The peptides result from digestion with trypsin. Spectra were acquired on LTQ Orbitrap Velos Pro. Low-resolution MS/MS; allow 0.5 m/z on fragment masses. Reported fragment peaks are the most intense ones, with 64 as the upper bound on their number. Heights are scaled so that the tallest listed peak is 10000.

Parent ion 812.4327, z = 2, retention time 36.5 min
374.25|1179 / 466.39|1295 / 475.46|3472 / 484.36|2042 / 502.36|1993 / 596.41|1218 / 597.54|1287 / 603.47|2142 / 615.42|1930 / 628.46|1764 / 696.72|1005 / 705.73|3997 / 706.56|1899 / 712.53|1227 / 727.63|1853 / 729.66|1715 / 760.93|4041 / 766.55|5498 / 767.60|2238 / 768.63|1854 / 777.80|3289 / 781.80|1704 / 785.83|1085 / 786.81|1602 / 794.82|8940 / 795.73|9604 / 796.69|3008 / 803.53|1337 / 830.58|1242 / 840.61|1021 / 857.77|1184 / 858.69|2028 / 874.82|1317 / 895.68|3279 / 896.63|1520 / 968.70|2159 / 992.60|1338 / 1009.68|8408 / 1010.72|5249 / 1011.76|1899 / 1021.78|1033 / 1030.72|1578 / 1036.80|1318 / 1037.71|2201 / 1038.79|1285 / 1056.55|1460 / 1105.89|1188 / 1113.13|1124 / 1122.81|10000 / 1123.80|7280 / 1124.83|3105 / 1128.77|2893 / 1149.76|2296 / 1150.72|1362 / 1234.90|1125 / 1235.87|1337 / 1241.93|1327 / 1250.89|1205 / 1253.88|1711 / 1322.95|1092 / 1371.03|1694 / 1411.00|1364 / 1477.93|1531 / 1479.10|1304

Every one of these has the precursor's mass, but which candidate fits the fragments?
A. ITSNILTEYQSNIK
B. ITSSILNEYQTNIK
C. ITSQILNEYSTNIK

Choice B, ITSSILNEYQTNIK. Match counts for b and y ions: 5 for A, 18 for B and 10 for C.

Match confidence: near certain
Peak labels:
ion	m/z
y3+	374.25
y4+	475.46
y5+	603.47
y6+	766.55
y7+	895.68
y8+	1009.68
y9+	1122.81
y10+	1235.87
y11+	1322.95
y12++	705.73
b5+	502.36
b6+	615.42
b7+	729.66
b8+	858.69
b9+	1021.78
b10+	1149.76
b11+	1250.89
b13+	1477.93
y8-NH3+	992.60
b5-H2O+	484.36
b6-H2O+	597.54
b7-NH3+	712.53
b8-H2O+	840.61
p-H2O++	803.53
y6+ 13C	767.60
y7+ 13C	896.63
y8+ 13C	1010.72
y9+ 13C	1123.80
b10+ 13C	1150.72
b13+ 13C	1479.10